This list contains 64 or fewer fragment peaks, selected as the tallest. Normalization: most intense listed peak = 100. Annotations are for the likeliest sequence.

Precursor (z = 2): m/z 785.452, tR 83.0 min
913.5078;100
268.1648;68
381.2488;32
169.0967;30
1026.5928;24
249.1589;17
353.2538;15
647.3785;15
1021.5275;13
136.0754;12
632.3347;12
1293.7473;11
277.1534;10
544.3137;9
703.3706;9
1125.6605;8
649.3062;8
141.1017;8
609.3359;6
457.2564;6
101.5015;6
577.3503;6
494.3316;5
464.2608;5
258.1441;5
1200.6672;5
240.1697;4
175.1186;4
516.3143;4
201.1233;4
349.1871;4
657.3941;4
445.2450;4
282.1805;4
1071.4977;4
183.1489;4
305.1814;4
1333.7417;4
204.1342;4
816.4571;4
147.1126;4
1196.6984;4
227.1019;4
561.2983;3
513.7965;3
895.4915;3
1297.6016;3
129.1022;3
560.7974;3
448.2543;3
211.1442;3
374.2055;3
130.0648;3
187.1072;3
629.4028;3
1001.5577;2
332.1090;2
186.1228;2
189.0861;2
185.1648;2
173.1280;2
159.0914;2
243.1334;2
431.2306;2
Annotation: 147.1126 is y1 | 204.1342 is y2 | 305.1814 is y3 | 632.3347 is y7 | 703.3706 is y8 | 816.4571 is y9 | 913.5078 is y10 | 457.2564 is y10++ | 1026.5928 is y11 | 513.7965 is y11++ | 1125.6605 is y12 | 1196.6984 is y13 | 1293.7473 is y14 | 647.3785 is y14++ | 277.1534 is b2 | 374.2055 is b3 | 445.2450 is b4 | 544.3137 is b5 | 657.3941 is b6 | 129.1022 is y1-H2O | 186.1228 is y2-H2O | 187.1072 is y2-NH3 | 895.4915 is y10-H2O | 448.2543 is y10-H2O++ | 249.1589 is a2 | 516.3143 is a5 | 629.4028 is a6 | 141.1017 is int. PA-CO | 169.0967 is int. PA | 173.1280 is int. VT-CO | 183.1489 is int. LP-CO | 201.1233 is int. VT | 211.1442 is int. LP | 258.1441 is int. VTG | 268.1648 is int. PAV | 282.1805 is int. PLA | 381.2488 is int. PAVL | 431.2306 is int. YPAV | 136.0754 is imm. Y
Possible peptides: {"LYPAVLPLAGGNVTGK": "high"}
Matched intensity: 79%
Cleavages seen: 11 of 15
Neutral mass: 1568.889 Da

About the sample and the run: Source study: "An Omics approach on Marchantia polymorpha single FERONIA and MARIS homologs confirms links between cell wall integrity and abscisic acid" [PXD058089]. The material is from Marchantia polymorpha. The proteins were cleaved with trypsin. The instrument in this experiment was Q Exactive Plus; ions were fragmented by HCD.